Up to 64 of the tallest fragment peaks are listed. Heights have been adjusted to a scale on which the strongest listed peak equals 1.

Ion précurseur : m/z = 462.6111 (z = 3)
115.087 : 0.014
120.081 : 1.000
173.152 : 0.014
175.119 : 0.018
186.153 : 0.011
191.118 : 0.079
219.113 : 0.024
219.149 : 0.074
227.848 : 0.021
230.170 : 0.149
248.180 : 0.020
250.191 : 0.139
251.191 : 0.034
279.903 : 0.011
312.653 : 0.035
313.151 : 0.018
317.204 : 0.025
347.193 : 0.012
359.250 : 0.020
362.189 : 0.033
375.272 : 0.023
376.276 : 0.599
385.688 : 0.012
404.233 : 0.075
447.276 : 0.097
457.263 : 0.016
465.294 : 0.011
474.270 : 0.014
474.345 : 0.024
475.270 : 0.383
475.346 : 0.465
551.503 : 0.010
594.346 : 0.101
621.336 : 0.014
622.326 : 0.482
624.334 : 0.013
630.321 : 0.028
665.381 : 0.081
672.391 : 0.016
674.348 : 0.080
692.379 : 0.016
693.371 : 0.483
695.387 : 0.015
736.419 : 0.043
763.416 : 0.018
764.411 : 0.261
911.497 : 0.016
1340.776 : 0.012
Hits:
#1 [+229.1629]-SSAFAAFVK[+229.1629] 99%
Formula: C60[13C]8H106N12[15N]2O16
Precursor mass error: -0.4 ppm
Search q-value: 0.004
Protein match: Complement C3 (C3, P01024)
Protein positions: 1063-1071
Protein's organism: Homo sapiens
Stretches of unproven order: F4-A5
Ions assigned: Imm-F at 120.081, internal AF-CO at 191.118, internal AF at 219.113, whole tag at 230.170, b1 at 317.204, y1-NH3 at 359.250, y1 at 376.276, b2 at 404.233, a3 at 447.276, b3-H2O at 457.263, b3 at 475.270, y2 at 475.346, a5 at 665.381, b5 at 693.371, a6 at 736.419, b6 at 764.411, b7 at 911.497

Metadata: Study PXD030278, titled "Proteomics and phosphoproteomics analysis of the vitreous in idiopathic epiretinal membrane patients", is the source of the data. The sample originates from Homo sapiens. Sample conditions: material: vitreous humor. The enzyme used for digestion was trypsin. The peptide ions were fragmented by HCD; the mass spectrometer was Orbitrap Exploris 480.